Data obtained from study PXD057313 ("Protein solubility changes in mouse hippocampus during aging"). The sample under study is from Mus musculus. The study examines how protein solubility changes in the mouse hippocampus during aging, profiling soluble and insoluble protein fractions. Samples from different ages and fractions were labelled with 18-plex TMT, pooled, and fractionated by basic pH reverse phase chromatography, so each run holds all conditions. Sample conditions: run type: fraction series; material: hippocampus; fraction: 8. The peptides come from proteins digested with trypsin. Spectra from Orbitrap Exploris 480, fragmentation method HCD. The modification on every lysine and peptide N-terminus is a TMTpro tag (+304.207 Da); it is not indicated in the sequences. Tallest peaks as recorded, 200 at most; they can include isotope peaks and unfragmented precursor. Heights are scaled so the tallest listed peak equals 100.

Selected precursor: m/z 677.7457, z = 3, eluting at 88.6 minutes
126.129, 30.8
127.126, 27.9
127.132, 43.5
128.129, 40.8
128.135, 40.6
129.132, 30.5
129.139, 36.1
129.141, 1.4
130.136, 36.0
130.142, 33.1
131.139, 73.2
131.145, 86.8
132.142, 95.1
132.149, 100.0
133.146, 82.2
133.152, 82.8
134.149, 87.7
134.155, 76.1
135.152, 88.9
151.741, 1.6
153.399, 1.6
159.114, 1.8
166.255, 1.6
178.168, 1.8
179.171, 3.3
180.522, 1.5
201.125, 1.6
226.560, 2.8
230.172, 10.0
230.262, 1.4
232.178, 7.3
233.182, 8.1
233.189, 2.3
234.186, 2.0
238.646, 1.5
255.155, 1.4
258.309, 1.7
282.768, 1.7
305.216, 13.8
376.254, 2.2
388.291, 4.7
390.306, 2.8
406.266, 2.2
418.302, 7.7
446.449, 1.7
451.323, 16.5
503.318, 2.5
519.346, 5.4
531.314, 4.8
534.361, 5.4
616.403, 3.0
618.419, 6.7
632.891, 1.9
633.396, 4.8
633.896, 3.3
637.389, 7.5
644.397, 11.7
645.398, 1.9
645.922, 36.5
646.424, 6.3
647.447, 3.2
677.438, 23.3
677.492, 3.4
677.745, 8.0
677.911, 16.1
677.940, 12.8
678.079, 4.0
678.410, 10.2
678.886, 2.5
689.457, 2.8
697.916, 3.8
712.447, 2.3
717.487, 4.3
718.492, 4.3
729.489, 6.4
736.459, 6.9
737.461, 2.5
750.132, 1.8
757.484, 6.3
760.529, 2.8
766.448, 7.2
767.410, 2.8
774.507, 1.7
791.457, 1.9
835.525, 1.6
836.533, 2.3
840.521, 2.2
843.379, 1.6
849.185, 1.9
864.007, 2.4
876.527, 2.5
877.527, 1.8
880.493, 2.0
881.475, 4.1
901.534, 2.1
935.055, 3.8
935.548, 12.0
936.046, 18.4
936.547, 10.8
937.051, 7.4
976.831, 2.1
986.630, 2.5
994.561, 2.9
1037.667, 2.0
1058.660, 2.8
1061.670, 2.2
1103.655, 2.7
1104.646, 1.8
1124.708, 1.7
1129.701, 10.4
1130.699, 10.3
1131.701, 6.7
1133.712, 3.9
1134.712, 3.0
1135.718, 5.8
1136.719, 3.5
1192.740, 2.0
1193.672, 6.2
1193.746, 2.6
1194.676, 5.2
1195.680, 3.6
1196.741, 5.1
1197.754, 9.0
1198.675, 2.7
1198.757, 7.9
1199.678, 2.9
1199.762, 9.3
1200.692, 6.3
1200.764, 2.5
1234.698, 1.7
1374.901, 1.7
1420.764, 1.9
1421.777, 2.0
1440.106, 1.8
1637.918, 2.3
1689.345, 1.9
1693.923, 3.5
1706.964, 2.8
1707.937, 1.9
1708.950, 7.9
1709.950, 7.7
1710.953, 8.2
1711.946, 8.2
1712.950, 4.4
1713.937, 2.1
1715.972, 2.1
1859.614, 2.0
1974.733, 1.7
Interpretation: TKAQLDEWK - probable
Mods: only the fixed ones
Molecular formula: C74[13C]21H154N16[15N]6O25
Calculated monoisotopic mass: 2030.1982 Da
Precursor mass error: +8.4 ppm
Cleavages seen: 6 of 8
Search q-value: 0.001
Protein match: RNA-binding protein 25 (Rbm25, B2RY56)
Residues: 165-173
Peaks accounted for: 451.323 y1; 766.448 y3; 881.475 y4; 994.561 y5; 406.266 b1; 1037.667 b4; 633.396 b6++; 697.916 b7++; 677.745 p+++; 305.216 intact tag; 126.129 tag reporter; 127.126 tag reporter; 127.132 tag reporter; 128.129 tag reporter; 128.135 tag reporter; 129.132 tag reporter; 129.139 tag reporter; 129.141 tag reporter; 130.136 tag reporter; 130.142 tag reporter; 131.139 tag reporter; 131.145 tag reporter; 132.142 tag reporter; 132.149 tag reporter; 133.146 tag reporter; 133.152 tag reporter; 134.149 tag reporter; 134.155 tag reporter; 135.152 tag reporter; 633.896 b6++ iso1; 678.079 p+++ iso1